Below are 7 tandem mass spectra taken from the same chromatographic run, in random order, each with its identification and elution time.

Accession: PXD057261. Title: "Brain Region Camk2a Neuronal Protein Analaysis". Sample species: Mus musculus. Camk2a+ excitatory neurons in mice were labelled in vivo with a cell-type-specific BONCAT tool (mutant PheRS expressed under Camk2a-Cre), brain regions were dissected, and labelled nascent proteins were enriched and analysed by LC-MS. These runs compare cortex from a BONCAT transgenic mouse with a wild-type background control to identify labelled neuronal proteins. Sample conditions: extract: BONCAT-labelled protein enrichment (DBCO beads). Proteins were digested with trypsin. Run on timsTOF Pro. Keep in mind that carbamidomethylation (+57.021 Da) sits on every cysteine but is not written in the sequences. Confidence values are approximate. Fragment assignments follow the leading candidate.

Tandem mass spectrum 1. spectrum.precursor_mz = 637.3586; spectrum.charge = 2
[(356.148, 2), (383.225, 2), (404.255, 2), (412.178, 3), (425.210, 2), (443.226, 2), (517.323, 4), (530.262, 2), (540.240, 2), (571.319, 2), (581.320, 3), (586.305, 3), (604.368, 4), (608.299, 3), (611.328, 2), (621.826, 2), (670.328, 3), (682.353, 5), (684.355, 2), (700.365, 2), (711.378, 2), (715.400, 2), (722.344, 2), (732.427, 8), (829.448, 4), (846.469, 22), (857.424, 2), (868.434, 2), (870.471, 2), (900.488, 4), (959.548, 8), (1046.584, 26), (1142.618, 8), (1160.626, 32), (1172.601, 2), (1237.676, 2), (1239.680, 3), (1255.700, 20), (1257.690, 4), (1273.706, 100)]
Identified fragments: 1273.706 is precursor, 1160.626 is y10, 1046.584 is y9, 846.469 is y7, 732.427 is y6, 1142.618 is y10-H2O, 959.548 is y8, 604.368 is y5, 829.448 is y7-NH3, 715.400 is y6-NH3, 870.471 is b8, 443.226 is internal SLNQ, 404.255 is y3
Leading candidate: INSLNQSIKEK, probability 0.99
tR = 9.3 min

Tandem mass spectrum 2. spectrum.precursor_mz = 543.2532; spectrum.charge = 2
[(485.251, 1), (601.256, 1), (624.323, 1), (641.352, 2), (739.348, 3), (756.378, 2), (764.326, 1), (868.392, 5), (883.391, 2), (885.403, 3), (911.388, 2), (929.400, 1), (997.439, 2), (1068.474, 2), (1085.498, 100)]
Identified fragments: 1085.498 is precursor, 868.392 is y6-NH3, 739.348 is y5-NH3, 997.439 is y7-NH3, 756.378 is y5, 911.388 is b7, 883.391 is a7, 641.352 is y4, 624.323 is y4-NH3, 485.251 is y3, 764.326 is b6, 601.256 is b5
Leading candidate: AEEDRYFR, probability 0.99
tR = 9.5 min

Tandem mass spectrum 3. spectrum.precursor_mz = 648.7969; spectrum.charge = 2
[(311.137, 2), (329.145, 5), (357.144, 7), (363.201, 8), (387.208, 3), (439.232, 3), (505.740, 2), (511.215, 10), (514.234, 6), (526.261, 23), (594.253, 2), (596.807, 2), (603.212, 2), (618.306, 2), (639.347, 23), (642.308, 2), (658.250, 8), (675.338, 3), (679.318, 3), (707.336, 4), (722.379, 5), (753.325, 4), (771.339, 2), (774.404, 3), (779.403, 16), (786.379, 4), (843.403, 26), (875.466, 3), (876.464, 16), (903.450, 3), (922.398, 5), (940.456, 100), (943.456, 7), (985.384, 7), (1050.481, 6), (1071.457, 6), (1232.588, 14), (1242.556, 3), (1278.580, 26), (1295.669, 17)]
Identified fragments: 940.456 is y8, 843.403 is y7, 639.347 is y5, 526.261 is y4, 876.464 is y8-CH4SO, 779.403 is y7-CH4SO, 511.215 is b6, 363.201 is y3, 658.250 is b7, 357.144 is b4, 329.145 is a4, 722.379 is y6-CH4SO, 707.336 is b8-CH4SO, 753.325 is b8-H2O, 786.379 is y6, 594.253 is b7-CH4SO, 771.339 is b8, 505.740 is y9-NH3^2
Leading candidate: [Gln->pyro-Glu]-QTGSPGM[Oxidation]IYSTR, probability 0.99
tR = 13.3 min

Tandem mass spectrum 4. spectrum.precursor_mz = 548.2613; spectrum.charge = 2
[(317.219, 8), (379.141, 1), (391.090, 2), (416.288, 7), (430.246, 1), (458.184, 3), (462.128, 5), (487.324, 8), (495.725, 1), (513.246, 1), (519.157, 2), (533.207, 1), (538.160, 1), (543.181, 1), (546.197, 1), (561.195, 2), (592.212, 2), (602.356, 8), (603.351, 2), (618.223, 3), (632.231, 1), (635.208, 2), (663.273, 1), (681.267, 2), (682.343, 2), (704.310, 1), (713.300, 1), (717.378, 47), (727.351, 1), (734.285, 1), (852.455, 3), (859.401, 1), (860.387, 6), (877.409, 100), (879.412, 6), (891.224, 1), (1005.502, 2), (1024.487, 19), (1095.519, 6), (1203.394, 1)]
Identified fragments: 877.409 is y8, 717.378 is y7, 1024.487 is y9, 317.219 is y3, 602.356 is y6, 487.324 is y5, 416.288 is y4, 1095.519 is precursor, 860.387 is y8-NH3, 462.128 is internal CDDA, 391.090 is internal CDD, 538.160 is internal FCDD, 859.401 is y8-H2O, 379.141 is b3
Leading candidate: AFCDDAVGLK, probability 0.99
tR = 15.5 min

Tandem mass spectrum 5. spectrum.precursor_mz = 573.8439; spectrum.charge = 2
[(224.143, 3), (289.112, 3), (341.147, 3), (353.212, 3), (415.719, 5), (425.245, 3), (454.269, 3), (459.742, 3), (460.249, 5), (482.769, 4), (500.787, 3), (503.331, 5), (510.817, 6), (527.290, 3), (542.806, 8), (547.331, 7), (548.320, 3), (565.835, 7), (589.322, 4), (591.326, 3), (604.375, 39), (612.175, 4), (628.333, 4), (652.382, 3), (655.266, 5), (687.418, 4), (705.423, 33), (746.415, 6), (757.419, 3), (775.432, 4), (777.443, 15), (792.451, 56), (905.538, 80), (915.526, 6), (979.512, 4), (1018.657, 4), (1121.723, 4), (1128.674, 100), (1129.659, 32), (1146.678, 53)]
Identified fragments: 905.538 is y8, 792.451 is y7, 1146.678 is precursor, 604.375 is y5, 705.423 is y6, 503.331 is y4, 687.418 is y6-H2O, 775.432 is y7-NH3, 353.212 is y6^2, 500.787 is b9^2, 224.143 is b2-H2O, 425.245 is b4-NH3
Leading candidate: QILSTTTVRK, probability 0.99
tR = 10.1 min

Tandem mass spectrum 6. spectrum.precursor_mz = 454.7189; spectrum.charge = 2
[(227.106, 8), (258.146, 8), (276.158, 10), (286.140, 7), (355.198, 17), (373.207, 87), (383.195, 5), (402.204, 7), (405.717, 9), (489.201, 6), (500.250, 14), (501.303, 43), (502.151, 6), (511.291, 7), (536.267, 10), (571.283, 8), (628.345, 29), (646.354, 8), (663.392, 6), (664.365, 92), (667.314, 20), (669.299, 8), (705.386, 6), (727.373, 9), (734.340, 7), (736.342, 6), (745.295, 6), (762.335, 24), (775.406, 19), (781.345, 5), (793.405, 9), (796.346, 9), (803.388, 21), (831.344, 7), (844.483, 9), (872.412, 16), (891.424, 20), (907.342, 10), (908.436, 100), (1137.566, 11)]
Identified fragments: 908.436 is precursor, 664.365 is y5, 373.207 is y3, 501.303 is y4, 762.335 is b6, 775.406 is y6-H2O, 355.198 is y3-H2O, 276.158 is y2, 793.405 is y6, 258.146 is y2-H2O, 646.354 is y5-H2O, 734.340 is a6, 745.295 is b6-NH3
Leading candidate: DEYKPEK, probability 0.99
tR = 6.1 min

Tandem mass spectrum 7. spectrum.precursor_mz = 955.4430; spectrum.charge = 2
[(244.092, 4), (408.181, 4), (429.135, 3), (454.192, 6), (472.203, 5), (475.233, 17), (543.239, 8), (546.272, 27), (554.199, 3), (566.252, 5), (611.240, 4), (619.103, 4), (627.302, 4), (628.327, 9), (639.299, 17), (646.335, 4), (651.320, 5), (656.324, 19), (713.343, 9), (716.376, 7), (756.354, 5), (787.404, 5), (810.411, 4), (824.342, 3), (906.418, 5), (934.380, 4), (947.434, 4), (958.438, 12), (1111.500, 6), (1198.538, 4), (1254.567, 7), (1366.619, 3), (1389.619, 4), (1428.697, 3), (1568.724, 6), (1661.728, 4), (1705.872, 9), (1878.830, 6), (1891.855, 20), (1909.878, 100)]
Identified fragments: 1909.878 is precursor, 546.272 is y5, 656.324 is b6, 475.233 is y4, 639.299 is b6-NH3, 628.327 is a6, 713.343 is b7, 543.239 is b5, 1254.567 is y12, 716.376 is y7, 454.192 is b4-H2O, 787.404 is y8, 472.203 is b4, 244.092 is b2
Leading candidate: ENLDALGSCYAAVAPCAK, probability 0.99
tR = 20.3 min